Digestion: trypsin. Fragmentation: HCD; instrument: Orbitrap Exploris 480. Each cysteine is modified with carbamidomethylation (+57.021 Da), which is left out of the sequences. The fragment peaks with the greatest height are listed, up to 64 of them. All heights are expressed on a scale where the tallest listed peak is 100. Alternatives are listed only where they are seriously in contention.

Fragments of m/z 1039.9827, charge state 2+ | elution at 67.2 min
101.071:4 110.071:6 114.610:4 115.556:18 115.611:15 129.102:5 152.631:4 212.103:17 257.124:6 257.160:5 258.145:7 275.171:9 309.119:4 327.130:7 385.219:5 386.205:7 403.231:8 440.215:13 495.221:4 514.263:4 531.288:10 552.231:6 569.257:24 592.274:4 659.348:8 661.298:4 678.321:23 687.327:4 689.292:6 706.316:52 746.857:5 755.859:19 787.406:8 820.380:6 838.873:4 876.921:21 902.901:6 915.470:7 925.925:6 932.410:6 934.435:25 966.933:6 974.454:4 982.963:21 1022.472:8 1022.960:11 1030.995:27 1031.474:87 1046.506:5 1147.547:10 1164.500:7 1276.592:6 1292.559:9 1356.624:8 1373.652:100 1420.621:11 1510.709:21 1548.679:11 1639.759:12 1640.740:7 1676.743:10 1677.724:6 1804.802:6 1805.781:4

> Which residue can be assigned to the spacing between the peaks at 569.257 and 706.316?
The observed gap, 137.059, agrees with the residue mass of histidine (H), 137.059.

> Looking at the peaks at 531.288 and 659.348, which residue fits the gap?
It works out to 128.060, which fits glutamine (Q) (residue mass 128.059).

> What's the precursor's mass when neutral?
First m/z − 1.00728, then × 2: 2077.951 Da.

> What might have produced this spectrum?
NPDIEHPETMQQQQQQK
Confidence: 99%

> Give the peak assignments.
y11 (1373.652), precursor-NH3 2+ (1031.474), b6 (706.316), y15 2+ (934.435), b5 (569.257), y11-H2O 2+ (678.321), y16 2+ (982.963), y14 2+ (876.921), y12 (1510.709), y12 2+ (755.859), b2 (212.103), b4 (440.215), y13 (1639.759), b13 (1548.679), b12 (1420.621), y9 (1147.547), b14 (1676.743), y4 (531.288), b11 (1292.559), y2 (275.171), y11-NH3 (1356.624), y6 (787.406), y5 (659.348), y3 (403.231), b3 (327.130), y3-NH3 (386.205), y2-NH3 (258.145), y7 (915.470), b10 (1164.500), imm(H) (110.071), int. QQ (257.124), b15 (1804.802), y15-NH3 2+ (925.925), b6-NH3 (689.292), b8 (932.410), b16 2+ (966.933), y13 2+ (820.380), b15 2+ (902.901), b5-NH3 (552.231), y10 (1276.592), y8 (1046.506), y12-H2O 2+ (746.857), y2-H2O (257.160), y3-H2O (385.219), y1-H2O (129.102), b14 2+ (838.873), b3-H2O (309.119), y4-NH3 (514.263), int. PDIEH (592.274), y11 2+ (687.327), imm(Q) (101.071), int. DIEH (495.221), y16-NH3 2+ (974.454)

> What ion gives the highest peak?
What appears at m/z 1373.652 is y11, namely the last 11 residues (PETMQQQQQQK), charge 1+.